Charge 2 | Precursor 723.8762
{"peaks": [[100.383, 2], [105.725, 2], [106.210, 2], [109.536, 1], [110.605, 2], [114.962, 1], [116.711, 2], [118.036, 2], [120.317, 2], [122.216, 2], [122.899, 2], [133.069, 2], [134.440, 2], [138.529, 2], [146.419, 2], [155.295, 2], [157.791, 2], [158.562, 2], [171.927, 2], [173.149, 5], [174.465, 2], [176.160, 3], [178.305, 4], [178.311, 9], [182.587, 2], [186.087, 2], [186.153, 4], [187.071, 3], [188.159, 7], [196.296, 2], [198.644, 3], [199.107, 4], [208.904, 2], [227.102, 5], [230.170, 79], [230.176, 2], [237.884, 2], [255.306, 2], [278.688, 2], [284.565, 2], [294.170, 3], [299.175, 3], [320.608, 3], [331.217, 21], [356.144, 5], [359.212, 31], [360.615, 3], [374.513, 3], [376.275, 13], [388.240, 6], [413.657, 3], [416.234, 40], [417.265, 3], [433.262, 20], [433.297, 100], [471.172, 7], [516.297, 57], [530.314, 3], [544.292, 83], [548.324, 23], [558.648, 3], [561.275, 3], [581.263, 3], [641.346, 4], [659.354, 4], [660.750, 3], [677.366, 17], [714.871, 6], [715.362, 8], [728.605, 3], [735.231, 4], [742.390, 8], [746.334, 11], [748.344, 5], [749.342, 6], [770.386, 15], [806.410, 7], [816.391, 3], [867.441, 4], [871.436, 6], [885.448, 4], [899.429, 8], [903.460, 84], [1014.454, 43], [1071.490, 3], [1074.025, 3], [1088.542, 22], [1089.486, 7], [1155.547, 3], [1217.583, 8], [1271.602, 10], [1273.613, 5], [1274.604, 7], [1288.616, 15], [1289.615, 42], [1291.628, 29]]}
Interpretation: [TMT6plex]-EGQPEEDGK[TMT6plex]
Certainty: 0.99
Elemental formula: C55[13C]8H101N13[15N]2O23; Precursor mass error: -1.8 ppm; Explained intensity: 70%; Bond coverage: 8 of 8; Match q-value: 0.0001; From protein: High mobility group nucleosome-binding domain-containing protein 5 (Hmgn5, Q9JL35); Species: Mus musculus; Residues whose order the peaks leave open: none
Labelled peaks: int GQ 186.087; int PE-CO 199.107; int PE 227.102; whole tag 230.170; a1+ 331.217; int PEE 356.144; b1+ 359.212; y1+ 376.275; a2+ 388.240; b2+ 416.234; y2+ 433.297; int PEED 471.172; a3+ 516.297; y3-H2O+ 530.314; b3+ 544.292; y3+ 548.324; b4+ 641.346; y4-H2O+ 659.354; y4+ 677.366; p-H2O++ 714.871; p-NH3++ 715.362; a5+ 742.390; b5+ 770.386; y5+ 806.410; a6+ 871.436; y6-H2O+ 885.448; b6+ 899.429; y6+ 903.460; b7+ 1014.454; y8+ 1088.542

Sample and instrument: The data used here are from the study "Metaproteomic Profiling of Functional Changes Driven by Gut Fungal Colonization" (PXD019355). The material is from Mus musculus. Conditions of this sample: material: jejunal tissue. The peptides result from digestion with trypsin. Instrument: Orbitrap Fusion Lumos, HCD.